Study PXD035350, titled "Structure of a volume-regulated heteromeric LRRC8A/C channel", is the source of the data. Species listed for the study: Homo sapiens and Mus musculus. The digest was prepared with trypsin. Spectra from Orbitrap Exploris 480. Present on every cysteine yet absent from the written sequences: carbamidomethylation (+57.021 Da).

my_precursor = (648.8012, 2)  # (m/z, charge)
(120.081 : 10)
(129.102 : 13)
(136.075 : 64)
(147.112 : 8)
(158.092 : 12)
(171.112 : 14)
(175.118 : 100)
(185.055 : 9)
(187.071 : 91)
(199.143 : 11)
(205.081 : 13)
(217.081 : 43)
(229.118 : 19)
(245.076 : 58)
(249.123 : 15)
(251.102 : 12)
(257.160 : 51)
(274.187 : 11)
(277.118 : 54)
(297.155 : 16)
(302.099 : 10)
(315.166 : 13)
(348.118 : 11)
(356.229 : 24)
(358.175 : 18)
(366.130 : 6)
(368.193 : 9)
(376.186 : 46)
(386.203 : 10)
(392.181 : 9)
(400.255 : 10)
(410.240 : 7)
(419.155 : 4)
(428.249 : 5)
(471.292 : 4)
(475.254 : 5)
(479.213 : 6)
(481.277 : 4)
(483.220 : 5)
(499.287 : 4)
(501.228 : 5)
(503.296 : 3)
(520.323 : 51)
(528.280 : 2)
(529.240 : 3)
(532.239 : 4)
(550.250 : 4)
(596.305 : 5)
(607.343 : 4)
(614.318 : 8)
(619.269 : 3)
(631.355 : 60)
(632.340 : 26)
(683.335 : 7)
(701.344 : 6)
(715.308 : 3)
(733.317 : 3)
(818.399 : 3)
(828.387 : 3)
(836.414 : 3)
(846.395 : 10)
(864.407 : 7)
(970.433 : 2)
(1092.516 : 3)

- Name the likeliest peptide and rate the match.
  LGGSLADSYLDEG - near certain

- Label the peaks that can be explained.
  y2: 205.081
b2: 171.112
b4: 315.166
b5: 428.249
b6: 499.287
b7: 614.318
b8: 701.344
b9: 864.407
b11: 1092.516
y2-H2O: 187.071
y3-H2O: 302.099
b4-H2O: 297.155
b5-H2O: 410.240
b6-H2O: 481.277
b7-H2O: 596.305
b8-H2O: 683.335
b9-H2O: 846.395
a5: 400.255
a6: 471.292
a9: 836.414
DSY-H2O internal: 348.118
DSY internal: 366.130
YLD internal: 392.181
DSYL internal: 479.213
imm Y: 136.075

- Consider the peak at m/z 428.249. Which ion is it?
  The peak at m/z 428.249 belongs to b5, i.e. the first 5 residues (LGGSL), charge 1+.

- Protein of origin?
  T-complex protein 1 subunit beta (CCT2, P78371, Homo sapiens), residues 205 to 217 (not unique: other genes encoding it, 1).